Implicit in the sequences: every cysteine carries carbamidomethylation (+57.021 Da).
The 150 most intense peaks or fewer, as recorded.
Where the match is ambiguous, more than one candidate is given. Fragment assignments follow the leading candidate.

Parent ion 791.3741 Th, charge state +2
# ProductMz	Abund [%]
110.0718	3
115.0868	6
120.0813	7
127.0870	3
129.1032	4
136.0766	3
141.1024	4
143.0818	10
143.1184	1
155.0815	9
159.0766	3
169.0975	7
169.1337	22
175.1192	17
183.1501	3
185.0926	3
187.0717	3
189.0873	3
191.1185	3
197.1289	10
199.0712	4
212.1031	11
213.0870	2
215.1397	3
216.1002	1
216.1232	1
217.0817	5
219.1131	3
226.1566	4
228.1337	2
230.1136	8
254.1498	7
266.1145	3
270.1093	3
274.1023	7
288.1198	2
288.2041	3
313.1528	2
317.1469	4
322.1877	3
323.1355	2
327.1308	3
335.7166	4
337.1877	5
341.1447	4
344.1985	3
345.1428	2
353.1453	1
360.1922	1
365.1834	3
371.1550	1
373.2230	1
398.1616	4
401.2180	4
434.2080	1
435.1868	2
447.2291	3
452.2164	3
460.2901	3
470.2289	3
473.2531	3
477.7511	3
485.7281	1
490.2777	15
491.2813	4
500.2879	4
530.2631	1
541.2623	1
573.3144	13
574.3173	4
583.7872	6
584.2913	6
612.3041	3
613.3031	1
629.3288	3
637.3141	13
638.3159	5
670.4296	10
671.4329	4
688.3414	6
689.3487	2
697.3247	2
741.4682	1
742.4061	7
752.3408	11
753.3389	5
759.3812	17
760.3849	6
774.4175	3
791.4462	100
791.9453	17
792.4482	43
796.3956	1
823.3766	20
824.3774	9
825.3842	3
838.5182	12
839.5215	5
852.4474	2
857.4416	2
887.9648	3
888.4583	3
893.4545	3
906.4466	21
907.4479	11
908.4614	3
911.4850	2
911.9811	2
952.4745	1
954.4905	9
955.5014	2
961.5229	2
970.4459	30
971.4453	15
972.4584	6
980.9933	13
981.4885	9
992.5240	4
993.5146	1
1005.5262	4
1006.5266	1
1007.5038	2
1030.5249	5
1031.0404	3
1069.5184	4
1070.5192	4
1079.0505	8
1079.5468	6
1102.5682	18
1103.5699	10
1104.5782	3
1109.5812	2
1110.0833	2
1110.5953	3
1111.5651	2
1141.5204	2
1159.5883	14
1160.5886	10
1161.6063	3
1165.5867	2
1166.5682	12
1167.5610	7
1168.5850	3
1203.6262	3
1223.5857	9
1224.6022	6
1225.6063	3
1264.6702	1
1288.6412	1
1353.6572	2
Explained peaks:
175.1192 → y1 +R
322.1877 → y2 +F
490.2777 → y4 +PA
637.3141 → y5 +M[+15.9949]
752.3408 → y6 +D
823.3766 → y7 +A
970.4459 → y8 +F
485.7281 → y8^2+
1069.5184 → y9 +V
1166.5682 → y10 +P
583.7872 → y10^2+
1223.5857 → y11 +G
143.0818 → b2 +AA
230.1136 → b3 +S
612.3041 → b7
473.2531 → y4-NH3
573.3144 → y5-CH4SO
688.3414 → y6-CH4SO
759.3812 → y7-CH4SO
906.4466 → y8-CH4SO
1102.5682 → y10-CH4SO
1159.5883 → y11-CH4SO
1288.6412 → y12-CH4SO
212.1031 → b3-H2O
341.1447 → b4-H2O
115.0868 → a2
254.1498 → int(GPV)
270.1093 → int(ASE-H2O)
274.1023 → int(SEG)
288.1198 → int(ASE)
344.1985 → int(PVF)
345.1428 → int(ASEG)
371.1550 → int(SEGP)
401.2180 → int(GPVF)
530.2631 → int(PVFAD)
120.0813 → F immonium
491.2813 → y4 isotope
574.3173 → y5-CH4SO isotope
584.2913 → y10^2+ isotope
613.3031 → b7 isotope
638.3159 → y5 isotope
689.3487 → y6-CH4SO isotope
753.3389 → y6 isotope
760.3849 → y7-CH4SO isotope
824.3774 → y7 isotope
825.3842 → y7 2nd isotope
907.4479 → y8-CH4SO isotope
971.4453 → y8 isotope
1070.5192 → y9 isotope
1103.5699 → y10-CH4SO isotope
1104.5782 → y10-CH4SO 2nd isotope
1160.5886 → y11-CH4SO isotope
Match: AASEGPVFADM[+15.9949]PAFR
Match probability: 99%
Calculated mass: 1580.7293 Da
Share of listed intensity explained: 44%
Bond coverage: 12 of 14
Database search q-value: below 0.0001
Protein: Methylenetetrahydrofolate reductase (FRAAL3686, Q0RJI3)
Location: 147-161
Protein's organism: Frankia alni
Measured neutral mass: 1580.734 Da

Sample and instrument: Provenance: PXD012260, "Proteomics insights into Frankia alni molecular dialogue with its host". Organism of origin: Frankia alni ACN14a. Experimental condition: strain: ACN14a. Digestion enzyme: trypsin. The spectra were recorded on Q Exactive.